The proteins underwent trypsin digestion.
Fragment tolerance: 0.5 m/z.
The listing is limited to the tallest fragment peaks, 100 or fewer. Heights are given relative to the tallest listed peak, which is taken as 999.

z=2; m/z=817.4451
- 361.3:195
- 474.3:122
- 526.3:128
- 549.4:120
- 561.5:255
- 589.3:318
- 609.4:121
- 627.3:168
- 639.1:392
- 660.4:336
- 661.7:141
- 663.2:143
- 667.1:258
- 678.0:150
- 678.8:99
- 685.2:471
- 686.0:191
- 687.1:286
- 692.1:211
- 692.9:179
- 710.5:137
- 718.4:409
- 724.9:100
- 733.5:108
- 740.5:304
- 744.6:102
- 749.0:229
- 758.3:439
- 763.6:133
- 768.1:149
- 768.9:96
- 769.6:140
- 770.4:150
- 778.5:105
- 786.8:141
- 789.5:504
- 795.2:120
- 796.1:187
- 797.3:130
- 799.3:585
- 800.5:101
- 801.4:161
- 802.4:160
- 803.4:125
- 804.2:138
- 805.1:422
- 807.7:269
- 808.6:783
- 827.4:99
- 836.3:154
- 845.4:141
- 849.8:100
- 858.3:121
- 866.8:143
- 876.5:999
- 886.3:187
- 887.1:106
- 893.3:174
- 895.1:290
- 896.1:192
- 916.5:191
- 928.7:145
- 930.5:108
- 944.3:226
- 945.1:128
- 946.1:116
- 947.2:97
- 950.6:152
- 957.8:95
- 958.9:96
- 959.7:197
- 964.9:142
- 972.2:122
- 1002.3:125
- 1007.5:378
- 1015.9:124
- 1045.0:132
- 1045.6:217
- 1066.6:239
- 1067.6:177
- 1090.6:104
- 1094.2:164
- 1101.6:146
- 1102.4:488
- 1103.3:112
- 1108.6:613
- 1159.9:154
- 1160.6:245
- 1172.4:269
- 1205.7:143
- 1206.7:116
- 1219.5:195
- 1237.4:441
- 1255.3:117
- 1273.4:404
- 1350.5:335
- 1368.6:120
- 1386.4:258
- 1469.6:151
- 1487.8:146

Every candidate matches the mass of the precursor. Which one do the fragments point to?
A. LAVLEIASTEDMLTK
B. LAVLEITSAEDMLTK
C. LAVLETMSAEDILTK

C.

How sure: very likely
Labelled peaks:
ion	m/z
y3	361.3
y4	474.3
b5	526.3
y5	589.3
b6-H2O	609.4
b6	627.3
y6	718.4
b7	758.3
y7	789.5
p-H2O++	808.6
b8-H2O	827.4
b8	845.4
y8	876.5
b9	916.5
y9	1007.5
b10	1045.6
y10	1108.6
b11	1160.6
y11	1237.4
b12	1273.4
y12	1350.5
b13-H2O	1368.6
b14-H2O	1469.6
b14	1487.8